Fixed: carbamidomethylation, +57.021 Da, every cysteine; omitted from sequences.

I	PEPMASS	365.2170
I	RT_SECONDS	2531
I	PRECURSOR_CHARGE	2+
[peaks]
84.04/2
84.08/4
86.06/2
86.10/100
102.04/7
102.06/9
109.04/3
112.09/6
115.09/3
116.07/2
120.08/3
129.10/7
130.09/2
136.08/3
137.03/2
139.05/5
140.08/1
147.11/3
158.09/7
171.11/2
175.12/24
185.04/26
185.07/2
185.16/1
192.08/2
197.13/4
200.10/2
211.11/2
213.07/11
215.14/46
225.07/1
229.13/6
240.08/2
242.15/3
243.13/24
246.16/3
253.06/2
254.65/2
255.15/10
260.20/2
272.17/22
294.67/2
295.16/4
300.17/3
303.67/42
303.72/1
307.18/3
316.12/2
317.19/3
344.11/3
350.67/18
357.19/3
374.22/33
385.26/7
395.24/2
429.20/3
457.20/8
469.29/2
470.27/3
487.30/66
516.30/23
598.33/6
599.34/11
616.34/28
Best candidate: LELGAAR
Assignment confidence: 99%
Modified residues: none
Monoisotopic mass: 728.4181 Da
Matched intensity: 59%
Bonds covered: 6 of 6
Residues whose order the peaks leave open: none
Identified fragments: 84.04 [Imm-E-H2O], 86.10 [Imm-L/I], 102.06 [Imm-E], 112.09 [Imm-R-NH3], 158.09 [y1-NH3], 171.11 [int. LG], 175.12 [y1], 200.10 [int. GAA], 215.14 [a2], 229.13 [y2-NH3], 242.15 [int. LGA], 243.13 [b2], 246.16 [y2], 300.17 [y3-NH3], 317.19 [y3], 357.19 [y4-NH3], 374.22 [y4], 470.27 [y5-NH3], 487.30 [y5], 598.33 [y6-H2O], 616.34 [y6]

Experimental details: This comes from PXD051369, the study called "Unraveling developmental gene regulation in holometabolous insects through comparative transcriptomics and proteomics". The sample was obtained from Bombyx mori. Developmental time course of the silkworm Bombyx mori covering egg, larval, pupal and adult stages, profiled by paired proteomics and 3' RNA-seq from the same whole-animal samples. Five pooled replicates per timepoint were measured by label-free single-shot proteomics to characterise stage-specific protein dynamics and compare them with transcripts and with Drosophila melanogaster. The digesting enzyme was trypsin. MS instrument: Orbitrap Exploris 480 | fragmentation: HCD.